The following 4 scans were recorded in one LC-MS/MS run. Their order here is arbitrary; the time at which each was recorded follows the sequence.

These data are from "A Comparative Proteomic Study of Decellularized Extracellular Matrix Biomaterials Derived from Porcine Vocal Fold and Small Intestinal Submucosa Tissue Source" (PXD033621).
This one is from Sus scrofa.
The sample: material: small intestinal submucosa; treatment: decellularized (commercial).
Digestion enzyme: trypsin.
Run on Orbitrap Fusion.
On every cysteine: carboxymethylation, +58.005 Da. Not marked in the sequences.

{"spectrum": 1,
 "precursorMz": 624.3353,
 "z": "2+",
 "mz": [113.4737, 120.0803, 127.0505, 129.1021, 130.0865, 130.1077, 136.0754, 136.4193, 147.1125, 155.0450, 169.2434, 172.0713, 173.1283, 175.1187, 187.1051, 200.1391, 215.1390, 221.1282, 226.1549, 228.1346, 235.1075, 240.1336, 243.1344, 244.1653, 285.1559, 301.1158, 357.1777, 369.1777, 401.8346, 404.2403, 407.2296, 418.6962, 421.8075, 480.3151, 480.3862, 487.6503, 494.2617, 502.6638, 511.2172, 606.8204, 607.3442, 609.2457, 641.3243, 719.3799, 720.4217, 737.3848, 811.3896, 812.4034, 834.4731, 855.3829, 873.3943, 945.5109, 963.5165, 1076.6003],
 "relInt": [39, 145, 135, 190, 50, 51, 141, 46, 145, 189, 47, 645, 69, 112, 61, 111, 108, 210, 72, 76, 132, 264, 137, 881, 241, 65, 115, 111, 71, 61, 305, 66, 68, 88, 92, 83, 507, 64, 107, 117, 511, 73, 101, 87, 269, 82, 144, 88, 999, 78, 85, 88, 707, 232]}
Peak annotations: 129.10: y1-H2O, 130.09: y1-NH3, 136.08: imm Y, 147.11: y1, 155.05: b2-NH3, 172.07: b2, 200.14: int(NL-CO), 215.14: int(LE-CO), 226.15: y2-H2O, 228.13: int(NL), 243.13: int(LE), 244.17: y2, 285.16: b3, 357.18: int(NLE), 407.23: y3, 494.26: y4, 511.22: b5-NH3, 607.34: y5, 641.32: b6, 720.42: y6, 737.38: b7-NH3, 834.47: y7, 945.51: y8-H2O, 963.52: y8, 1076.60: y9
Potential peptides:
- GNLENLLSYPK	99%
Retention time: 80.4 min

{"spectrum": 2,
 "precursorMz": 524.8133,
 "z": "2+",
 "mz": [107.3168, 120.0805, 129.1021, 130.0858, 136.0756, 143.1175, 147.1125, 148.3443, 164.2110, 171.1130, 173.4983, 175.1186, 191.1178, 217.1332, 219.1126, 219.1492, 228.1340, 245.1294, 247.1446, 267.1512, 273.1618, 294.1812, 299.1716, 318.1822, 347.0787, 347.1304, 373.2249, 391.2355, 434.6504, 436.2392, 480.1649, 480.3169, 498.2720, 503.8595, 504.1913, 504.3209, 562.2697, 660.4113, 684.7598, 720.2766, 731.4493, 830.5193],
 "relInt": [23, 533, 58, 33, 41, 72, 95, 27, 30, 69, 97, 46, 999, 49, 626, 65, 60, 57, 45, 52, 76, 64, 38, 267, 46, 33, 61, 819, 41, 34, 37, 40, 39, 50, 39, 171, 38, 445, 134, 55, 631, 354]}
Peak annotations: 120.08: imm F, 129.10: y1-H2O, 130.09: y1-NH3, 143.12: int(VA-CO), 147.11: y1, 171.11: int(VA), 191.12: a2, 217.13: int(PF-CO), 219.11: b2, 219.15: int(FV-CO), 228.13: int(VAG), 245.13: int(PF), 247.14: int(FV), 294.18: y2, 318.18: b3, 373.22: y3-H2O, 391.24: y3, 504.32: y4, 660.41: y6, 731.45: y7, 830.52: y8
Potential peptides:
- AFVAGVLPFK	99%
Retention time: 87.5 min

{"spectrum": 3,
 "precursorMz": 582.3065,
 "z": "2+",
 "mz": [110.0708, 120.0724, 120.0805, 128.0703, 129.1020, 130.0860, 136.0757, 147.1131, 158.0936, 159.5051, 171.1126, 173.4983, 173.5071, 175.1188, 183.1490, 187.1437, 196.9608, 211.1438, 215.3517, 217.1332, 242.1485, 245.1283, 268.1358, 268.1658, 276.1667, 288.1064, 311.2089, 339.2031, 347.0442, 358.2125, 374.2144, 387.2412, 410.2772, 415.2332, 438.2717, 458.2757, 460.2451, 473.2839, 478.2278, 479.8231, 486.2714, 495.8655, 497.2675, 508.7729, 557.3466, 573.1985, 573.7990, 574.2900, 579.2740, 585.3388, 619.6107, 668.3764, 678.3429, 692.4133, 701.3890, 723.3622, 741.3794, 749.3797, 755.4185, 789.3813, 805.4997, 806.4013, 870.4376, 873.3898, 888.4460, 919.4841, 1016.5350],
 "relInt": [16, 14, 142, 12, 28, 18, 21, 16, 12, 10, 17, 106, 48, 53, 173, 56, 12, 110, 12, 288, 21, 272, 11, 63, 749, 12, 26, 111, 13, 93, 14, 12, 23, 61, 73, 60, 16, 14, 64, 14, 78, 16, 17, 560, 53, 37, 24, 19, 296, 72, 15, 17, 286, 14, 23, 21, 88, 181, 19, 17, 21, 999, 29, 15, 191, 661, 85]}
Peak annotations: 120.08: imm F, 158.09: y1-NH3, 171.11: int(LG), 175.12: y1, 183.15: int(PL-CO), 211.14: int(PL), 217.13: a2, 242.15: int(LGA), 245.13: b2, 268.17: int(PLG), 276.17: y2, 339.20: int(PLGA), 358.21: b3, 387.24: a4, 415.23: b4, 438.27: int(PLGAV), 458.28: a5, 460.25: y9²⁺, 478.23: y4, 486.27: b5, 508.77: y10²⁺, 557.35: a6, 573.80: precursor-NH3²⁺, 579.27: y5, 585.34: b6, 668.38: b7-H2O, 678.34: y6, 749.38: y7, 789.38: y8-NH3, 806.40: y8, 870.44: b9-H2O, 888.45: b9, 919.48: y9, 1016.54: y10
Potential peptides:
- FPLGAVTSDTR	99%
Retention time: 52.5 min

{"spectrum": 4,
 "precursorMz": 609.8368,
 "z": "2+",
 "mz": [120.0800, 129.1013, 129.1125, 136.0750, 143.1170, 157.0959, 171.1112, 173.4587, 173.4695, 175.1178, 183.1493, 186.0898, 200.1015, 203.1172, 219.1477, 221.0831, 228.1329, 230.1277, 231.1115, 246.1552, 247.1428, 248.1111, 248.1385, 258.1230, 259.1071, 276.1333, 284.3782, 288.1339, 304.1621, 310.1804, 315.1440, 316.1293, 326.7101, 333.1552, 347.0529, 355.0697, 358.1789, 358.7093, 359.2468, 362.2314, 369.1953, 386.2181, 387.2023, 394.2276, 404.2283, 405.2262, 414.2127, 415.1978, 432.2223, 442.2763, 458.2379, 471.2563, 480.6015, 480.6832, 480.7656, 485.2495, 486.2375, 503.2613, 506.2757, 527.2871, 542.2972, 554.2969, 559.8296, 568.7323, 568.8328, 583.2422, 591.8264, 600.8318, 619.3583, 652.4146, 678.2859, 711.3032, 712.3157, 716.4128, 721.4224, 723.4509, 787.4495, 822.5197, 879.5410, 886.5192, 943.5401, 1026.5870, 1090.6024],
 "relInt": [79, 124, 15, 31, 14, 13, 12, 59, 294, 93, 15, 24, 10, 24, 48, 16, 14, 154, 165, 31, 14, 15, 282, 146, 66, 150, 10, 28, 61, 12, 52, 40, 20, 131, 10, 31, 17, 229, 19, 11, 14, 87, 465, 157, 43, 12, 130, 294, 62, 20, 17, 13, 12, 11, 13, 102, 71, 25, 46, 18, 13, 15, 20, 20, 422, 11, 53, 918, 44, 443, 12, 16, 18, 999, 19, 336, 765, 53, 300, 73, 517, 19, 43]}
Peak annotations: 120.08: imm F, 129.10: int(GV-CO), 129.11: imm R, 143.12: int(VA-CO), 157.10: int(GV), 171.11: int(VA), 175.12: y1, 228.13: int(GVA), 246.16: y2, 248.14: a2, 258.12: b2-H2O, 259.11: b2-NH3, 276.13: b2, 310.18: y5²⁺, 315.14: b3-H2O, 316.13: b3-NH3, 326.71: y6-CH4SO²⁺, 333.16: b3, 358.18: int(PLM(ox)), 358.71: y6²⁺, 362.23: y7-CH4SO²⁺, 394.23: y7²⁺, 404.23: a4, 414.21: b4-H2O, 415.20: b4-NH3, 432.22: b4, 442.28: y4-CH4SO, 485.25: b5-H2O, 486.24: b5-NH3, 503.26: b5, 506.28: y4, 542.30: int(PLM(ox)IA), 600.83: precursor-H2O²⁺, 619.36: y5, 652.41: y6-CH4SO, 716.41: y6, 723.45: y7-CH4SO, 787.45: y7, 822.52: y8-CH4SO, 879.54: y9-CH4SO, 886.52: y8, 943.54: y9, 1090.60: y10
Potential peptides:
- QFGVAPLM(ox)IAR	99%
Retention time: 71.5 min